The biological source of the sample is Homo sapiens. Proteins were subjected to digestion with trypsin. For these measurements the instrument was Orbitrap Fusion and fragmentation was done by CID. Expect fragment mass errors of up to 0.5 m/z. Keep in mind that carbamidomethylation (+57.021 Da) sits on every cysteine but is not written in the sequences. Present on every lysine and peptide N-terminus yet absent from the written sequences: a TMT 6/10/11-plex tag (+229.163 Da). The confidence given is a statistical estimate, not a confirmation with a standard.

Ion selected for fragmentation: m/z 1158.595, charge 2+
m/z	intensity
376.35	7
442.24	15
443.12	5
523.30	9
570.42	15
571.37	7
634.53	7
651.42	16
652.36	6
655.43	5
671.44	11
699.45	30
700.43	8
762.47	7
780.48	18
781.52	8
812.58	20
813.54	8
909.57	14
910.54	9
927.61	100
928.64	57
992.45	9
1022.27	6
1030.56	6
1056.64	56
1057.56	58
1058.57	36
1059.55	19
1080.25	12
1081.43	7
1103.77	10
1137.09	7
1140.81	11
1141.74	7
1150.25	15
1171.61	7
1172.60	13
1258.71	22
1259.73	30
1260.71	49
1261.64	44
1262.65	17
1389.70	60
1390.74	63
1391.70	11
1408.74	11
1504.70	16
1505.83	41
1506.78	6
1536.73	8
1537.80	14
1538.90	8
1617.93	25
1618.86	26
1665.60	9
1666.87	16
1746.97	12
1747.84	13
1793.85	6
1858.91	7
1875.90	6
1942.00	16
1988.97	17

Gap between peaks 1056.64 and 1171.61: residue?
The residue mass of aspartate (D) is 115.03, which matches the gap of 114.97.

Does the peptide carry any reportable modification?
Modifications to report: none.

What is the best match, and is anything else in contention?
VLQELDMSDFEEQFK
Probability: 0.99

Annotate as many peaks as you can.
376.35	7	y1
442.24	15	b2
443.12	5	b2 isotope
523.30	9	y2
570.42	15	b3
571.37	7	b3 isotope
634.53	7	y3-NH3
651.42	16	y3
652.36	6	y3 isotope
655.43	5	none
671.44	11	a4
699.45	30	b4
700.43	8	b4 isotope
762.47	7	y4-H2O
780.48	18	y4
781.52	8	y4 isotope
812.58	20	b5
813.54	8	b5 isotope
909.57	14	y5 or b6-H2O
910.54	9	none
927.61	100	b6
928.64	57	b6 isotope
992.45	9	none
1022.27	6	none
1030.56	6	a7
1056.64	56	y6
1057.56	58	none
1058.57	36	none
1059.55	19	none
1080.25	12	none
1081.43	7	none
1103.77	10	none
1137.09	7	none
1140.81	11	none
1141.74	7	none
1150.25	15	none
1171.61	7	y7
1172.60	13	none
1258.71	22	y8
1259.73	30	none
1260.71	49	b9
1261.64	44	b9 isotope
1262.65	17	none
1389.70	60	y9
1390.74	63	b10-NH3
1391.70	11	b10-NH3 isotope
1408.74	11	none
1504.70	16	y10
1505.83	41	none
1506.78	6	none
1536.73	8	b11
1537.80	14	none
1538.90	8	none
1617.93	25	y11
1618.86	26	y11 isotope
1665.60	9	none
1666.87	16	none
1746.97	12	y12
1747.84	13	y12 isotope
1793.85	6	b13
1858.91	7	none
1875.90	6	none
1942.00	16	none
1988.97	17	none